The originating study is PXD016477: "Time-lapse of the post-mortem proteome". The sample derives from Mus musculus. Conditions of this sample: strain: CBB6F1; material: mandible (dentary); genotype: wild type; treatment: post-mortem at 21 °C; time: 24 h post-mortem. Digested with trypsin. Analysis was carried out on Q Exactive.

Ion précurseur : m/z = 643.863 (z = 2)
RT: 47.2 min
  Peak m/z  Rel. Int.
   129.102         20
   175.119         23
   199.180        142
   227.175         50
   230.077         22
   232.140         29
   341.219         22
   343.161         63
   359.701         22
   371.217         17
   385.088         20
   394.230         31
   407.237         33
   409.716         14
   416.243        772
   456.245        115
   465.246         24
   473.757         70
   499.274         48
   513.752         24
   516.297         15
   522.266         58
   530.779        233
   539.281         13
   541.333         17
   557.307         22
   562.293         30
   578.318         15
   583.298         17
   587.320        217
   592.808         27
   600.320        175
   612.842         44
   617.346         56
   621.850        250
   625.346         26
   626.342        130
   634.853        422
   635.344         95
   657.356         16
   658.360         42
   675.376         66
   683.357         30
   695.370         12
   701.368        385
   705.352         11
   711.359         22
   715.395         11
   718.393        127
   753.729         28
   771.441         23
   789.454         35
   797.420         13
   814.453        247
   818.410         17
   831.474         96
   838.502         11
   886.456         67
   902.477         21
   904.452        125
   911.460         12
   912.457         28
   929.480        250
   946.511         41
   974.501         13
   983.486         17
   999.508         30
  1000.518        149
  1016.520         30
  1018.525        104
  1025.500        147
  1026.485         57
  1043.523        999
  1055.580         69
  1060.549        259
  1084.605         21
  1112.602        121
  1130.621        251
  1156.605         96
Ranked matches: {"LINDLTTQRGR": "firm"}
Elemental formula: C53H95N19O18; Share of listed intensity explained: 72%; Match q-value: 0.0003; Precursor neutral mass: 1285.711 Da
Labelled peaks: 175.119 is y1, 199.180 is a2, 227.175 is b2, 230.077 is internal ND, 232.140 is y2, 341.219 is b3, 343.161 is internal IND, 359.701 is y6^2, 371.217 is y3-17, 407.237 is y7-18^2, 416.243 is y7^2, 456.245 is b4, 465.246 is y8-17^2, 473.757 is y8^2, 499.274 is y4-17, 516.297 is y4, 522.266 is y9-17^2, 530.779 is y9^2, 578.318 is y10-18^2, 587.320 is y10^2, 600.320 is y5-17, 617.346 is y5, 634.853 is precursor-18^2, 635.344 is precursor-17^2, 701.368 is y6-17, 718.393 is y6, 814.453 is y7-17, 831.474 is y7, 929.480 is y8-17, 946.511 is y8, 1043.523 is y9-17, 1055.580 is b9, 1060.549 is y9, 1084.605 is a10, 1112.602 is b10, 1156.605 is y10-17